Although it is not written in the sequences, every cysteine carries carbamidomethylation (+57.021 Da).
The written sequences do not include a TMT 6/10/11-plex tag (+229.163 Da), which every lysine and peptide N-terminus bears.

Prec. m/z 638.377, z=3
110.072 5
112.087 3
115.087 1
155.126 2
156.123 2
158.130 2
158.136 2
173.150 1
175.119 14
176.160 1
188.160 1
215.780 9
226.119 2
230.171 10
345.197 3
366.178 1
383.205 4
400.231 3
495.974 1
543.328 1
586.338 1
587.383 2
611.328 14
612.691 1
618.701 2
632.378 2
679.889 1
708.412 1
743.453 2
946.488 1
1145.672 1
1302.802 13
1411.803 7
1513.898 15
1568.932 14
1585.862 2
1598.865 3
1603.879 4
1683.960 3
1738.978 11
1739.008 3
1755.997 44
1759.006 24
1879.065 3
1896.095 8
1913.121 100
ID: DKKNEPNPQR
Posterior probability: 0.98
Modifications: only the fixed ones
Species: Homo sapiens
Measured neutral mass: 1912.109 Da
Peak labels:
p+	1913.121
b(7)+	1513.898
y(1)+	175.119
y(9)+	1568.932
y(5)+	611.328
b(5)+	1302.802
tag ion	230.171
y(3)-NH3+	383.205
y(3)+	400.231
b(9)+	1739.008
b(1)+	345.197
immonium R-NH3	112.087
b(4)++	587.383
p-H2O+++	632.378

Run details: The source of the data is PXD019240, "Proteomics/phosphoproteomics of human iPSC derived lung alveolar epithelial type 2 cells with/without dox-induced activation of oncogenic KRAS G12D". The specimen is from Homo sapiens. Sample details: strain: iPSC line with NKX2-1 GFP and SFTPC tdTomato reporters; material: iPSC-derived alveolar epithelial type 2 cells; genotype: doxycycline-inducible KRAS G12D in AAVS1; extract: whole proteome; tmt mix: doxycycline vs vehicle. Enzymatic digestion was performed using trypsin. Spectrometer: Q Exactive HF-X. The peak lists were processed by MaxQuant, which moves fragments of known charge to their 1+ m/z.